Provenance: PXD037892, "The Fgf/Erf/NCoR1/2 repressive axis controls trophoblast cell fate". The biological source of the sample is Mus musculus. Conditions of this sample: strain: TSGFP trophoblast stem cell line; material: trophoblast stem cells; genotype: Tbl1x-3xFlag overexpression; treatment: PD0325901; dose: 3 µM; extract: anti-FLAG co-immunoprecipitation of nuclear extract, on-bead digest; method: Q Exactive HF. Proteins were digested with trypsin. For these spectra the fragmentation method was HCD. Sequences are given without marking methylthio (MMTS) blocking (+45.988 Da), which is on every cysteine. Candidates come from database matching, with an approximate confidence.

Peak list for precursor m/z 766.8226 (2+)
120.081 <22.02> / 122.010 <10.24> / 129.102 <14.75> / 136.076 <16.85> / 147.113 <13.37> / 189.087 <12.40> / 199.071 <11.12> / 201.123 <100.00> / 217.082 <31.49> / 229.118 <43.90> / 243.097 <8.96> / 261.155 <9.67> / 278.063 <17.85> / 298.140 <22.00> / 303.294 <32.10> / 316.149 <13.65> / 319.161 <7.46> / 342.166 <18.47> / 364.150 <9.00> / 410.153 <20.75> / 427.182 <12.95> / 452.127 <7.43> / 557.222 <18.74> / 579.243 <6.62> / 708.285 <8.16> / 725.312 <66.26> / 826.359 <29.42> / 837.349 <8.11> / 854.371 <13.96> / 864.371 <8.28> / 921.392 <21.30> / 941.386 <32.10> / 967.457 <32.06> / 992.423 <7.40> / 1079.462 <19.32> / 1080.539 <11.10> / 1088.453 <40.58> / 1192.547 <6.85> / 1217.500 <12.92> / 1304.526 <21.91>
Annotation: y1+ +K at 147.113, y2+ +N at 261.155, y3+ +C at 410.153, y4+ +F at 557.222, y6+ +PA at 725.312, y7+ +T at 826.359, y8+ +D at 941.386, y9+ +F at 1088.453, y10+ +E at 1217.500, y11+ +S at 1304.526, b2+ +DL at 229.118, b3+ +S at 316.149, y1-H2O+ at 129.102, y6-NH3+ at 708.285, b3-H2O+ at 298.140, b4-H2O+ at 427.182, a2+ at 201.123, int SE-CO at 189.087, int SE-H2O at 199.071, int SE at 217.082, int SEF at 364.150, imm F at 120.081
Leading candidate: DLSEFDTPAFCNK 0.99
Elemental formula: C66H97N15O23S2
Calculated mass: 1531.6323 Da
Precursor mass error: -1.1 ppm
Intensity explained: 69%
Cleavages seen: 10 of 12
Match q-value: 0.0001
Precursor neutral mass: 1531.631 Da